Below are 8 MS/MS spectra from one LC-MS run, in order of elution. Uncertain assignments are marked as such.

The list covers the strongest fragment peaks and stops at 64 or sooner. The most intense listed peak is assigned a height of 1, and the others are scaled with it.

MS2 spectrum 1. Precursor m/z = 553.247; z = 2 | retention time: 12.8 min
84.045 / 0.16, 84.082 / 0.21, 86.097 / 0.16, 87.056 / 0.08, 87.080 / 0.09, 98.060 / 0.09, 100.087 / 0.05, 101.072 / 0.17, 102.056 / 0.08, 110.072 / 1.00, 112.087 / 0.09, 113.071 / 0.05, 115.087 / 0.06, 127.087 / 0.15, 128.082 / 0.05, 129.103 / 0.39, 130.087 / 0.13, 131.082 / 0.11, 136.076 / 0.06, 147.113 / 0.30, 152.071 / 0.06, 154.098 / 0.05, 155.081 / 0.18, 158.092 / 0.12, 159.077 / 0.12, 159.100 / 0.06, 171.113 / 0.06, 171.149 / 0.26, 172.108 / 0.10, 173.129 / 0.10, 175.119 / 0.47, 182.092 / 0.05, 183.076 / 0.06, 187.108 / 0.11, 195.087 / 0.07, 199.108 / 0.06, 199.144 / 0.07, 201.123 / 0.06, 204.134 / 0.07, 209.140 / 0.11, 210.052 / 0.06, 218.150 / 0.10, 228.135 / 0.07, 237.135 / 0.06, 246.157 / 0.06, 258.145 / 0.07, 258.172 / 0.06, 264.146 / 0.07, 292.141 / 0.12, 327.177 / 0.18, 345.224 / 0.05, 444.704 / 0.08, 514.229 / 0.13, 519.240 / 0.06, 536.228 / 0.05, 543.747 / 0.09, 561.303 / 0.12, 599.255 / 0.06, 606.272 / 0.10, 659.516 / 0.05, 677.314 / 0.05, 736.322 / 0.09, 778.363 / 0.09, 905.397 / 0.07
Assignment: QANDDSEVAR selected as M+1 [fairly confident]
Calculated mass: 1103.4843 Da
Precursor neutral mass: 1104.479 Da (M+1 peak)
Annotated peaks:
ion	m/z
y1	175.119
y2	246.157
y3	345.224
y5	561.303
y8	905.397
y1-17	158.092
b2-18	182.092
b2-17	183.076
a1	101.072
a2	172.108
parent-18(2+)	543.747
immonium E-18	84.045
immonium N	87.056
immonium E	102.056
immonium R-17	112.087

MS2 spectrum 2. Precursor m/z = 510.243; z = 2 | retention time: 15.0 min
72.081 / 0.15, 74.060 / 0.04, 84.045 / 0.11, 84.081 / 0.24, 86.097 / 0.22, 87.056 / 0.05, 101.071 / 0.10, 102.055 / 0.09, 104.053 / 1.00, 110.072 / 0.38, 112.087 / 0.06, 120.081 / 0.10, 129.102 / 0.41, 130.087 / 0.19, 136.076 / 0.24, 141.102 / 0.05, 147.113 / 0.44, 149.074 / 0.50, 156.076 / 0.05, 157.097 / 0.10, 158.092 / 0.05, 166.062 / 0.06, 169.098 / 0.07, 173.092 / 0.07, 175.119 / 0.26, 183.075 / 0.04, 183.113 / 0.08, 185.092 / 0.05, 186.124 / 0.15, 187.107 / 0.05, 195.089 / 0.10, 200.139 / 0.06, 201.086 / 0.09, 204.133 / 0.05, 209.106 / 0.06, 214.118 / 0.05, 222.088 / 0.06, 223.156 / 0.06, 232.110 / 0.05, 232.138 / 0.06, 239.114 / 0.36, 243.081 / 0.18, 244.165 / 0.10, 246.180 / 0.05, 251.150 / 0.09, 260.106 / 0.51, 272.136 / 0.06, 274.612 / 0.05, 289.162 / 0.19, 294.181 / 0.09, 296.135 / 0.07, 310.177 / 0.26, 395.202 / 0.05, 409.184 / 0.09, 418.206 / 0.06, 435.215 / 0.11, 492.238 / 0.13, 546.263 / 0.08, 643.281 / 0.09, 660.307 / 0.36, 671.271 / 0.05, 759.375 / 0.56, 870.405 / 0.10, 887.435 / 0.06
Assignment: MQVNQENR selected as M+1 [confident]
Calculated mass: 1017.4662 Da
From protein: Dolichyl-diphosphooligosaccharide--protein glycosyltransferase subunit dad-1 (dad-1, P52872)
Precursor neutral mass: 1018.471 Da (M+1 peak)
Annotated peaks:
ion	m/z
y1	175.119
y2	289.162
y3	418.206
y4	546.263
y5	660.307
y6	759.375
y7	887.435
b2	260.106
y1-17	158.092
y2-17	272.136
y5-17	643.281
y7-17	870.405
y7-18(2+)	435.215
b2-17	243.081
a2	232.110
immonium V	72.081
immonium E-18	84.045
immonium N	87.056
immonium Q	101.071
immonium E	102.055
immonium M	104.053
immonium R-17	112.087

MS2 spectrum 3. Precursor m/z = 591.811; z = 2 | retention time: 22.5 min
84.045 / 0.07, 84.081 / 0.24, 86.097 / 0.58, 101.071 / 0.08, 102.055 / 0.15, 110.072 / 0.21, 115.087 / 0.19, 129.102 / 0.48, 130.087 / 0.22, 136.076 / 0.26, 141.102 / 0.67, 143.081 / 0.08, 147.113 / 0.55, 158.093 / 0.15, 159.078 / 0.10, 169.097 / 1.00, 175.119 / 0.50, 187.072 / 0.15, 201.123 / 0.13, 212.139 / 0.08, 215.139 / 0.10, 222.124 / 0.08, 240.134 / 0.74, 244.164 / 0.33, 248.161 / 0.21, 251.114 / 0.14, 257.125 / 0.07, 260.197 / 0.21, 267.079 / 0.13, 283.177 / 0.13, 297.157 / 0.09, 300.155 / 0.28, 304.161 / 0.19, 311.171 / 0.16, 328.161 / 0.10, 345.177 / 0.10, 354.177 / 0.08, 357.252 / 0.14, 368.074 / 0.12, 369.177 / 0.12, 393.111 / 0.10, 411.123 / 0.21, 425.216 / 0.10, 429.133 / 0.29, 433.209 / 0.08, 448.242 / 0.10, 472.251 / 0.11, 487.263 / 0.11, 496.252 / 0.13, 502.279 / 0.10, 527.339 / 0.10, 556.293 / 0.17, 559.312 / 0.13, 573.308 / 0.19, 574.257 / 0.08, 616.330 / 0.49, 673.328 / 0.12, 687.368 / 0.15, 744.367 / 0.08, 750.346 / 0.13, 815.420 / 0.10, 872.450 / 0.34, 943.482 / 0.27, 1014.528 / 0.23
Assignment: APAAGGAAPAAETK [confident]
Calculated mass: 1181.6041 Da
From protein: Large ribosomal subunit protein P1 (rplp-1, P91913)
Precursor neutral mass: 1181.607 Da
Annotated peaks:
ion	m/z
y1	147.113
y2	248.161
y4	448.242
y6	616.330
y7	687.368
y9	815.420
y10	872.450
y11	943.482
y11(2+)	472.251
y12	1014.528
y13(2+)	556.293
b2	169.097
b3	240.134
b4	311.171
b6	425.216
b7	496.252
y1-18	129.102
y1-17	130.087
b3-18	222.124
a2	141.102
a3	212.139
a4	283.177
int AA-28	115.087
int AA	143.081
int AAGG	257.125
int PAAG	297.157
int PAAGG	354.177
int PAAE	369.177
immonium E-18	84.045
immonium K-17	84.081
immonium E	102.055

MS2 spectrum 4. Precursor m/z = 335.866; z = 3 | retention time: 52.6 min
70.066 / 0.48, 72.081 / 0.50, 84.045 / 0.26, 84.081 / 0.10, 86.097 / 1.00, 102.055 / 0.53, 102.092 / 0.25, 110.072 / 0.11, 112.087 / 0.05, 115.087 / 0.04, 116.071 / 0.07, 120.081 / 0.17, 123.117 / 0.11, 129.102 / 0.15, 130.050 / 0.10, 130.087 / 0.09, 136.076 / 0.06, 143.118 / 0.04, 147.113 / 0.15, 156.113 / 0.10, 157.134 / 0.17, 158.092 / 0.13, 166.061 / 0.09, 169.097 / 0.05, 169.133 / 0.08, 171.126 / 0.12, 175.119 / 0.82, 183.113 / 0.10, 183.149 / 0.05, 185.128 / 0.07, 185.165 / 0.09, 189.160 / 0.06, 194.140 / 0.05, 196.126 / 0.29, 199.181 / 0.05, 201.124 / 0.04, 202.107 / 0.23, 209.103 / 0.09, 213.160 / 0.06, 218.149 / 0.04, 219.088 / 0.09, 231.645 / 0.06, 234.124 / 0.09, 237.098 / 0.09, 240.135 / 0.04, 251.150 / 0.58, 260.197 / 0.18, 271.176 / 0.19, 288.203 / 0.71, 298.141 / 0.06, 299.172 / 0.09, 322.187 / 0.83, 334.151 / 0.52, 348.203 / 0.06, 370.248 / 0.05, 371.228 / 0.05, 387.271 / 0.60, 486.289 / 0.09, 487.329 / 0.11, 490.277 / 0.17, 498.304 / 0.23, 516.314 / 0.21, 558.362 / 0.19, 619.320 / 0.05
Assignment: LHAPAEVLR [confident]
Calculated mass: 1004.5767 Da
From protein: Small ribosomal subunit protein uS10 (rps-20, Q8WQA8)
Precursor neutral mass: 1004.576 Da
Annotated peaks:
ion	m/z
y1	175.119
y2	288.203
y3	387.271
y3(2+)	194.140
y4	516.314
b2	251.150
b3	322.187
b5	490.277
b6	619.320
y1-17	158.092
y2-17	271.176
y3-17	370.248
y4-18	498.304
int AP	169.097
int VL-28	185.165
int HA	209.103
int VL	213.160
int APA	240.135
int PAE	298.141
immonium P	70.066
immonium V	72.081
immonium E-18	84.045
immonium L/I	86.097
immonium E	102.055
immonium H	110.072
immonium R-17	112.087

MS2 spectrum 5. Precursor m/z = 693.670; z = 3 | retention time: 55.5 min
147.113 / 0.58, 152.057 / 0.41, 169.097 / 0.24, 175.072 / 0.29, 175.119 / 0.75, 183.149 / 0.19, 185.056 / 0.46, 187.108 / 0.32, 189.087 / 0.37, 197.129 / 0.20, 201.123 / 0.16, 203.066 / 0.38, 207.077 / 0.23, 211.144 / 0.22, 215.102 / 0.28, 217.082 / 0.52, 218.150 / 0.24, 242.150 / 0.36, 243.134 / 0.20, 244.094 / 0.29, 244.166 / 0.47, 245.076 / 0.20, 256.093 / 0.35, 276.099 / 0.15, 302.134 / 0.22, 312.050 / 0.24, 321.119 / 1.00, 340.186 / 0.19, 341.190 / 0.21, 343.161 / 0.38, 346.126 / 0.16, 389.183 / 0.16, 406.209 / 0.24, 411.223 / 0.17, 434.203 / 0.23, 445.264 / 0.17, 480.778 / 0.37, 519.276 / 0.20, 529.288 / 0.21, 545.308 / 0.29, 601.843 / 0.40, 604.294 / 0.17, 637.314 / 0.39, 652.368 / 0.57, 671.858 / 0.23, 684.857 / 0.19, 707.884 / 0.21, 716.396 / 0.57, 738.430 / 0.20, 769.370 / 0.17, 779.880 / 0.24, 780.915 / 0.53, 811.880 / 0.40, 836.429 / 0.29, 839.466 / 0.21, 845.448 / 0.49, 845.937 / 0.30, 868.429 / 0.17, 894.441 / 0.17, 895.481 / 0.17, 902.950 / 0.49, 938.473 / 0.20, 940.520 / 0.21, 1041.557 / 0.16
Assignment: DSADEEQTLEAGPVARPHR selected as M+1 [confident]
Calculated mass: 2076.9825 Da
From protein: Trans-Golgi network integral membrane protein 2 (tgn-38, G5EFW0)
Precursor neutral mass: 2077.988 Da (M+1 peak)
Annotated peaks:
ion	m/z
y1	175.119
y8(2+)	445.264
y9(2+)	480.778
y10(2+)	545.308
y11(2+)	601.843
y12(2+)	652.368
y13(2+)	716.396
y14(2+)	780.915
y15(2+)	845.448
y16(2+)	902.950
y17(2+)	938.473
b2	203.066
y13-17(2+)	707.884
y15-18(2+)	836.429
y16-17(2+)	894.441
b2-18	185.056
b3-18	256.093
a2	175.072

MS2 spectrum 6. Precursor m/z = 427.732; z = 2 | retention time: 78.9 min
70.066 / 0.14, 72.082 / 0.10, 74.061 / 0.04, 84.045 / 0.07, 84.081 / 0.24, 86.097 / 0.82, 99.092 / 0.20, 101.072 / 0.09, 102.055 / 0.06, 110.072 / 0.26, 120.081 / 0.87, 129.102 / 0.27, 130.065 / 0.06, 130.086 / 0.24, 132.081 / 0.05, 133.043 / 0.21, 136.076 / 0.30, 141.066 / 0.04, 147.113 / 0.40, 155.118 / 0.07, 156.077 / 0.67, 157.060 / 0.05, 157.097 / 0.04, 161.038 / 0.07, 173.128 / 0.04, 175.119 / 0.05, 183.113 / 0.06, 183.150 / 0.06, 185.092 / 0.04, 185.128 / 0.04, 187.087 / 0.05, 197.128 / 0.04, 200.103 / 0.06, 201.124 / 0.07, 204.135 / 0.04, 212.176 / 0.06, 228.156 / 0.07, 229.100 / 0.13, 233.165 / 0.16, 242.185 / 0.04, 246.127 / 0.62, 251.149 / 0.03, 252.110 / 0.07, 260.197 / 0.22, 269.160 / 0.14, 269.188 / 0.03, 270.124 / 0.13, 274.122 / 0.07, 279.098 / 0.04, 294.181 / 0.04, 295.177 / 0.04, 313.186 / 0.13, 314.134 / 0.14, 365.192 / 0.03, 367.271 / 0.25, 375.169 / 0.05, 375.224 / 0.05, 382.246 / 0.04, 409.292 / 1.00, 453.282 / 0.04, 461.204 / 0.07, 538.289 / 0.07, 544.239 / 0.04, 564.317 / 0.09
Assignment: C(+57.02)LQALLH [leaning]
Precursor neutral mass: 853.449 Da
Annotated peaks:
ion	m/z
y1	156.077
y2	269.160
y3	382.246
y4	453.282
b2	274.122
y2-18	251.149
y5-17	564.317
a1	133.043
a2	246.127
int LQA	313.186
immonium Q-17	84.045
immonium L/I	86.097
immonium Q	101.072
immonium H	110.072

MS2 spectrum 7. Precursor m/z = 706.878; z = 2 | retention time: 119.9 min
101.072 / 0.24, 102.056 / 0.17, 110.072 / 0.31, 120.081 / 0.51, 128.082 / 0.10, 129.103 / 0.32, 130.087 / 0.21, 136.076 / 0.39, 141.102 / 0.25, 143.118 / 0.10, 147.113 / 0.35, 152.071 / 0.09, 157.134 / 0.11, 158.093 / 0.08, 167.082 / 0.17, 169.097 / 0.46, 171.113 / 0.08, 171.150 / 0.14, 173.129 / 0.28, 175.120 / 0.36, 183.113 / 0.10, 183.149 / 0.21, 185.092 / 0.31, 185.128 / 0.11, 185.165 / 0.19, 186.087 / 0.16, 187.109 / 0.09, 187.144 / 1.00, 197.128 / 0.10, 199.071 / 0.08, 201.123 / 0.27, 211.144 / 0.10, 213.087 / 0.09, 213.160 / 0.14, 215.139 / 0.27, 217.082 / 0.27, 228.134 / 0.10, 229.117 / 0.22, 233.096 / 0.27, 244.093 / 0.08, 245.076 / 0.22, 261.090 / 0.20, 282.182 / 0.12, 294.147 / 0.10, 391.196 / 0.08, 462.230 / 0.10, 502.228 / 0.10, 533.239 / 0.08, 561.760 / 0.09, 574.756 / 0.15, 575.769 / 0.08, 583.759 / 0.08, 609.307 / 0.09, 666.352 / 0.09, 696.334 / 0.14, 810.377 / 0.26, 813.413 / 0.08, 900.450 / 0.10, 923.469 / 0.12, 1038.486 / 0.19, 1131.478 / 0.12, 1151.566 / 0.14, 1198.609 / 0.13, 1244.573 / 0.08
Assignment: TIGQLSFYDQIK [leaning]
Precursor neutral mass: 1411.741 Da
Annotated peaks:
ion	m/z
y1	147.113
y5	666.352
y6	813.413
y7	900.450
y10	1198.609
b2	215.139
y1-18	129.103
y1-17	130.087
b2-18	197.128
a2	187.144
immonium Q	101.072
immonium F	120.081
immonium Y	136.076

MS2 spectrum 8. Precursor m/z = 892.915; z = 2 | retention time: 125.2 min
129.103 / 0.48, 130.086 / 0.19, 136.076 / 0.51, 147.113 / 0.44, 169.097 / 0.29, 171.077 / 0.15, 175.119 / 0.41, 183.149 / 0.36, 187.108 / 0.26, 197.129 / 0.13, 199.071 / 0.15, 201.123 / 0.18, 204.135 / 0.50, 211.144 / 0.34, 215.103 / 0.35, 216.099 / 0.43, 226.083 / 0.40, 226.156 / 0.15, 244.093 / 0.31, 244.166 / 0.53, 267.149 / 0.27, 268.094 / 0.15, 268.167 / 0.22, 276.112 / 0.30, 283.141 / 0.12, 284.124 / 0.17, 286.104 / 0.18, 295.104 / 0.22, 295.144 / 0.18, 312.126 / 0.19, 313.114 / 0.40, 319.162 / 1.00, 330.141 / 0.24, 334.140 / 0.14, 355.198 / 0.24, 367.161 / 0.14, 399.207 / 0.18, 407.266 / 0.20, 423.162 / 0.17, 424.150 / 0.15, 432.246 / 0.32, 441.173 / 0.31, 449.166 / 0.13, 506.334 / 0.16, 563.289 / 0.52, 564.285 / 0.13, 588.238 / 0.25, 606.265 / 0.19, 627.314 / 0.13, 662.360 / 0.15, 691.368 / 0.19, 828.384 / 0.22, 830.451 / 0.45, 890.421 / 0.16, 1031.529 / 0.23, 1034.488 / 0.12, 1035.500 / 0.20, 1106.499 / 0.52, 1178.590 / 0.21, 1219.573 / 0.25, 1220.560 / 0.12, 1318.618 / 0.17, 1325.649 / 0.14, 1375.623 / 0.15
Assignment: FFNGPDADEVTAAIC(+57.02)R selected as M+2 [leaning]
Precursor neutral mass: 1783.815 Da (M+2 peak)
Annotated peaks:
ion	m/z
y1	175.119
y9	1034.488
y11	1220.560
b2	295.144
a2	267.149
y9+i	1035.500

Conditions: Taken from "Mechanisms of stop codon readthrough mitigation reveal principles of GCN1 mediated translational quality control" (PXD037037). The study's record names Caenorhabditis elegans and Homo sapiens. The proteins underwent trypsin digestion. Peptides were fragmented with HCD and the spectra were recorded on Q Exactive HF.